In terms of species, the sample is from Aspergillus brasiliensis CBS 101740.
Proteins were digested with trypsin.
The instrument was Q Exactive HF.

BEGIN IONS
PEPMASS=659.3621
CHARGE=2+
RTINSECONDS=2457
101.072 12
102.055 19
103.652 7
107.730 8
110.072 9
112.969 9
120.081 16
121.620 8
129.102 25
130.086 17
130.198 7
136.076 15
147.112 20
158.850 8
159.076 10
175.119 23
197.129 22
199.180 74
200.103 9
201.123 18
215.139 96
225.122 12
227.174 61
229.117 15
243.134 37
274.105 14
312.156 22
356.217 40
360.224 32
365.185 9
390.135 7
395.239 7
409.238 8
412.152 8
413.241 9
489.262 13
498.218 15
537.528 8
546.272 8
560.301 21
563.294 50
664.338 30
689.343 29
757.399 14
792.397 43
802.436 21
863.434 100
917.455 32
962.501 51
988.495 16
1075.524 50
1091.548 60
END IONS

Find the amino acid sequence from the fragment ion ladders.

Neutral precursor mass: 1316.710 Da, from m/z 659.3621 at charge 2+.

y ladder, starting at 19.018 for water plus a proton, read from the C-terminus:
y1 175.119: +156.101 = R
y 563.294: +388.175 = an open gap
y 664.338: +101.044 = T
y 792.397: +128.059 = Q
y 863.434: +71.037 = A
y 962.501: +99.067 = V
y 1091.548: +129.047 = E
Delta (MH+ - last y): 226.17 = a gap consistent with L/I + L/I

Reading from the N-terminal end, the b series starts at a proton (1.007):
b2 227.174: +226.167 = a gap consistent with L/I + L/I
b3 356.217: +129.043 = E

These singly charged ions give only part of the sequence: <gap 226.167>EVAQT<gap 388.175>R.

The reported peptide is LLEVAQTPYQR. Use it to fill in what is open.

LL accounts for the 226.167 gap (calc. 226.168).
PYQ accounts for the 388.175 gap (calc. 388.175).
Its calculated mass is 1316.709 Da, and the precursor gives 1316.710.

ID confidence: 99%
What each peak is: 175.119: y1 | 563.294: y4 | 664.338: y5 | 792.397: y6 | 863.434: y7 | 962.501: y8 | 1091.548: y9 | 546.272: y9^2 | 227.174: b2 | 356.217: b3 | 199.180: a2 | 200.103: internal-AQ | 201.123: internal-EV-CO | 229.117: internal-EV | 413.241: internal-LEVA | 101.072: imm. Q | 102.055: imm. E | 136.076: imm. Y
Probably mixed in: ELSADLEAEGGVK [z=2] - 147.112: y1 | 243.134: b2 | 360.224: y4 | 489.262: y5 | 560.301: y6 | 689.343: y7 | 917.455: y9 | 988.495: y10 | 1075.524: y11